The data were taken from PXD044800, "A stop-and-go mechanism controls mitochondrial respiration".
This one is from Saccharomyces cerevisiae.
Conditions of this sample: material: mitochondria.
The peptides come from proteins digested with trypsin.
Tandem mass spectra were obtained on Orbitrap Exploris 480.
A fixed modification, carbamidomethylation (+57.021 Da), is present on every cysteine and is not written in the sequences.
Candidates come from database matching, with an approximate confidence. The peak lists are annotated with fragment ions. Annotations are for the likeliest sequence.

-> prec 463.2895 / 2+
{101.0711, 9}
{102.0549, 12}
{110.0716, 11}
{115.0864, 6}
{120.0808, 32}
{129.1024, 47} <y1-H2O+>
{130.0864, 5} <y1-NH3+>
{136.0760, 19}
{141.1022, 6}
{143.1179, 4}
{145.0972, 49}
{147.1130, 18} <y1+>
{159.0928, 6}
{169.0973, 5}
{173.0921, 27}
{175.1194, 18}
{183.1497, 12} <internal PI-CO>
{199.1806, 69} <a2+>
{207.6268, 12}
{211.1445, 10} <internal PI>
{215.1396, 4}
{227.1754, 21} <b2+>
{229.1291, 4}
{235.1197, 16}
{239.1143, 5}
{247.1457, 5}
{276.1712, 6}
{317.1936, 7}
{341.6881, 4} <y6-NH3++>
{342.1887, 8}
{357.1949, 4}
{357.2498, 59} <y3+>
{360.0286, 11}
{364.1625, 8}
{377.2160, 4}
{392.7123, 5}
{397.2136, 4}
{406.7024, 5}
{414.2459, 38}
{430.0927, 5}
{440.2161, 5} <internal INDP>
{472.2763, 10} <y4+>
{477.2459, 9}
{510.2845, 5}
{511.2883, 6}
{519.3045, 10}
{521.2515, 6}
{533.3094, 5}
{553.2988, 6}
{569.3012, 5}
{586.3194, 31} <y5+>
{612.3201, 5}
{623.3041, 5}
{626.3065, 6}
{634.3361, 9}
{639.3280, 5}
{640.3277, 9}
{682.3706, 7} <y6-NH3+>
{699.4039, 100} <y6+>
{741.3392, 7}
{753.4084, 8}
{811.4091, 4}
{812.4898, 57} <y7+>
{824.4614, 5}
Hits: {"ILINDPIK": "50%", "ILINDPLK": "50%"}
The sequence fits with Ile and with Leu.
Observed mass: 924.564 Da